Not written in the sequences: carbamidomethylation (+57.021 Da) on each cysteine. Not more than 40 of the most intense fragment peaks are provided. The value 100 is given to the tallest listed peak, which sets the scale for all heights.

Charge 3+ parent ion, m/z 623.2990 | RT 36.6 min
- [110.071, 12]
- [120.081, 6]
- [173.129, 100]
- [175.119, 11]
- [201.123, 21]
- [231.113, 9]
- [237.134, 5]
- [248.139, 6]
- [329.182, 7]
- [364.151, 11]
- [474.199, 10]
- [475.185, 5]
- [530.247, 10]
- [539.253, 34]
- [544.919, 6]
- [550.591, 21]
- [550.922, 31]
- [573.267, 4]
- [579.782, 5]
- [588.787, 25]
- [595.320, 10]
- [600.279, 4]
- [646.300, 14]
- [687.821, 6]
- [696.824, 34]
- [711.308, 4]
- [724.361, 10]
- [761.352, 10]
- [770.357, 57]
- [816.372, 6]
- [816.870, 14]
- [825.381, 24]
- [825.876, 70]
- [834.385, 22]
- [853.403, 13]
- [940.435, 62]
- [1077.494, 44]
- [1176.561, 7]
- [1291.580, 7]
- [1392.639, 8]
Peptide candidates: {"SLQFTDVHSEEYKER": "secure, 99%"}
Modifications: none
Mass error: +0.2 ppm
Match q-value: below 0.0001
Taxon: Toxoplasma gondii
Order not fixed by the main ion series: S1-L2, Y12-E14
Fragment matches:
- 110.071: imm(H)
- 120.081: imm(F)
- 173.129: a2
- 175.119: y1
- 201.123: b2
- 237.134: internal-VH
- 329.182: b3
- 364.151: internal-FTD
- 530.247: y8-H2O^2
- 539.253: y8^2
- 579.782: y9-H2O^2
- 588.787: y9^2
- 595.320: y4
- 646.300: y10^2
- 687.821: y11-H2O^2
- 696.824: y11^2
- 724.361: y5
- 761.352: y12-H2O^2
- 770.357: y12^2
- 825.381: y13-H2O^2
- 825.876: y13-NH3^2
- 834.385: y13^2
- 853.403: y6
- 940.435: y7
- 1077.494: y8
- 1176.561: y9
- 1291.580: y10
- 1392.639: y11

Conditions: organism=Toxoplasma gondii ME49. Conditions of this sample: strain: ME49; extract: in-gel tryptic digest. Proteolytic enzyme: trypsin. Instrument of acquisition: Orbitrap Eclipse.